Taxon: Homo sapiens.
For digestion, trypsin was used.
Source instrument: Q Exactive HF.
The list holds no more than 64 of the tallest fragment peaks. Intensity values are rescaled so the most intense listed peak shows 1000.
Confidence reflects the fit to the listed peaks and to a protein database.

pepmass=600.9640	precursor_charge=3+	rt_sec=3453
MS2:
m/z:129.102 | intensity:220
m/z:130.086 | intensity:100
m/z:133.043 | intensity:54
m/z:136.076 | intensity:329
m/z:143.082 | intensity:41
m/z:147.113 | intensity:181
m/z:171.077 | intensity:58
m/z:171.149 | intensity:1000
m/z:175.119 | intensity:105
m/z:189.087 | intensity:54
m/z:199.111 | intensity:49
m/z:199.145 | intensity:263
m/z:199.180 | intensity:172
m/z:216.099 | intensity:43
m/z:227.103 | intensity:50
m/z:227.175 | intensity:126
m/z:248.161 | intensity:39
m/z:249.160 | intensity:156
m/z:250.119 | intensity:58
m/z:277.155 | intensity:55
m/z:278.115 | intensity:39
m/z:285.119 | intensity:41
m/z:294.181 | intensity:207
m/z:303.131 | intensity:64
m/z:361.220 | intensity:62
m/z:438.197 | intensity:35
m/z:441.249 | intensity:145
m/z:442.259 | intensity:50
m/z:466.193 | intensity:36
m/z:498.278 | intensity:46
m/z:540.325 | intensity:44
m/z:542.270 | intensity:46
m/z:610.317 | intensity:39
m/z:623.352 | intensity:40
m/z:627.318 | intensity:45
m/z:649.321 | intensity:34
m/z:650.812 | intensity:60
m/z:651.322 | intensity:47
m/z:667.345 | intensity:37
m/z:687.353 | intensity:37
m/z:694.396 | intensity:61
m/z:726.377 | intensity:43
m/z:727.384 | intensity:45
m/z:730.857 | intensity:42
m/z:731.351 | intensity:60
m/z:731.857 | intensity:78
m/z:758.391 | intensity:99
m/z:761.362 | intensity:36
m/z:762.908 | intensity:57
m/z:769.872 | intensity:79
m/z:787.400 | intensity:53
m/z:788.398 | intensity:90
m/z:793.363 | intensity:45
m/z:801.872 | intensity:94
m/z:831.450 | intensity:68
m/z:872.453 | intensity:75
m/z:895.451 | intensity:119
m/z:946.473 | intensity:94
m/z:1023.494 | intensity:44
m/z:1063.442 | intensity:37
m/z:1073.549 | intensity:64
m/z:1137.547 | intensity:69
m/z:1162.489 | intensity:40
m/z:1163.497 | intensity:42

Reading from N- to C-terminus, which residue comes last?
K, lysine.

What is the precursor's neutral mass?
Using (m/z − 1.00728) × 3, the mass is 1799.870 Da.

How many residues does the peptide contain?
15 residues in total.

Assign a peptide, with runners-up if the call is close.
VVSTNYNQHAM[+15.9949]VFFK (very strong)

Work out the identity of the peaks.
[(129.102, "y1-H2O"), (130.086, "y1-NH3"), (136.076, "immonium Y"), (147.113, "y1"), (171.077, "internal-ST-H2O"), (171.149, "a2"), (189.087, "internal-ST"), (199.145, "b2"), (216.099, "internal-TN"), (250.119, "internal-NY-CO"), (277.155, "y2-NH3"), (278.115, "internal-NY"), (285.119, "internal-STN-H2O"), (294.181, "y2"), (303.131, "internal-STN"), (441.249, "y3"), (466.193, "internal-STNY"), (623.352, "y5-CH4SO"), (650.812, "y10²⁺"), (687.353, "y5"), (694.396, "y6-CH4SO"), (758.391, "y6"), (769.872, "y13-CH4SO²⁺"), (793.363, "y13-NH3²⁺"), (801.872, "y13²⁺"), (831.450, "y7-CH4SO"), (895.451, "y7"), (1073.549, "y9-CH4SO"), (1137.547, "y9")]

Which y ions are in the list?
y1, y2, y3, y5, y6, y7, y9, y10 and y13.

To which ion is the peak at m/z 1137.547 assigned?
Peak m/z 1137.547 -> y9: the last 9 residues (NQHAMVFFK), charge 1+.

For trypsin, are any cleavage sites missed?
None present.

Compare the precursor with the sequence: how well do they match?
The computed m/z is 600.9628; the error is therefore +2.0 ppm.